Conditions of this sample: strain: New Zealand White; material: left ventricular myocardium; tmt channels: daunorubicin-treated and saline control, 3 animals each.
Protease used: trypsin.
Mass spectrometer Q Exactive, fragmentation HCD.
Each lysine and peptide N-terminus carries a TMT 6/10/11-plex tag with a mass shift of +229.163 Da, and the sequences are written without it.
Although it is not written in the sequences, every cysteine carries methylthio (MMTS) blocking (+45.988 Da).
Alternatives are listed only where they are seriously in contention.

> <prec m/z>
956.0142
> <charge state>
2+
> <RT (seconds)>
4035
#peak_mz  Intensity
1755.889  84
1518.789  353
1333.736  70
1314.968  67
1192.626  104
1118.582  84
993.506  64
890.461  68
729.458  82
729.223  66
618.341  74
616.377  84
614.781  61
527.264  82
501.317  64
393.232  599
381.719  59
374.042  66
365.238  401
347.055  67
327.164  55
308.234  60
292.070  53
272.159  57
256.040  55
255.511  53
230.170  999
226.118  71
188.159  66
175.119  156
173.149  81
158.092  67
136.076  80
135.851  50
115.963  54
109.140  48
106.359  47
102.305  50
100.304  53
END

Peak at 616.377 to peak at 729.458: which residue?
Measured gap 113.081 versus residue mass 113.084: a match to leucine or isoleucine (L/I).

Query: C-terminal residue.
Arginine, written R.

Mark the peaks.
{"cleaved tag": 230.170, "b1+": 393.232, "y7++": 365.238, "y14+": 1518.789, "y1+": 175.119, "y11+": 1192.626, "y10-NH3+": 1118.582, "y6+": 616.377, "y7+": 729.458, "Imm-Y": 136.076, "b3+": 618.341, "internal PQ": 226.118, "b6+": 890.461, "y1-NH3+": 158.092, "internal ALS": 272.159, "internal PQT": 327.164}

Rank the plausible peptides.
YPQTGNYELAVALSR 0.99

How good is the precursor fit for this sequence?
The calculated m/z equals 956.0123; accordingly, the error equals +2.0 ppm.

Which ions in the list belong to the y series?
y1, y6, y7, y11 and y14.